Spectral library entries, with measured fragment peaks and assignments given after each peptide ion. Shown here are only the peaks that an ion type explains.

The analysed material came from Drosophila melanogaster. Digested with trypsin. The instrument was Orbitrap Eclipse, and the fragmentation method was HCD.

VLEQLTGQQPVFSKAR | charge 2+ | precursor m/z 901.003
175.12 / 10 "y1"
185.16 / 30 "a2"
213.16 / 34 "b2"
258.11 / 17 "internal EQ"
342.20 / 12 "b3"
353.18 / 31 "internal LEQ-18"
371.19 / 33 "internal LEQ"
461.28 / 14 "y4"
470.26 / 21 "b4"
730.40 / 9 "y13^2+"
804.47 / 77 "y7"
932.53 / 26 "y8"
997.53 / 15 "b9"
1100.58 / 11 "y10-17"
1117.61 / 88 "y10"
1218.65 / 100 "y11"
1331.74 / 25 "y12"
1459.80 / 13 "y13"
Probability: 99%